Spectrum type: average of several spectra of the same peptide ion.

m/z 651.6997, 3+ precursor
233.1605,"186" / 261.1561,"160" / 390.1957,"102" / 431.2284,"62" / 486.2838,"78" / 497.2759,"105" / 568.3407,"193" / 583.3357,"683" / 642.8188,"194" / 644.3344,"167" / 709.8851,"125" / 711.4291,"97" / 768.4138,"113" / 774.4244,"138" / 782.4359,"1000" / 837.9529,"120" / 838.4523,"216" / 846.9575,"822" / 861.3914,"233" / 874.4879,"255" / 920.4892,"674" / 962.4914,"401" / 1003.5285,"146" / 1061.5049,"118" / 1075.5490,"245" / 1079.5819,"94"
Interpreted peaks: y4 (486.2838), y5 +P (583.3357), y6 +K (711.4291), y7 +Y (874.4879), y8 +E (1003.5285), y13^2+ (782.4359), y14^2+ +E (846.9575), y15^2+ +F (920.4892), b2 +LF (261.1561), b3 +E (390.1957), b9 (1079.5819), y14-H2O^2+ (837.9529), a2 (233.1605), y14-H2O^2+ 13C (838.4523)
Likeliest peptide: LFEPRPPLEYKPPLEK
Posterior probability: 99%
Mods: none
Chemical formula: C94H145N21O24
Share of listed intensity explained: 69%
Backbone bonds with an ion: 8 of 15

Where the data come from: The sample is from Zea mays. Fragmentation technique: CID.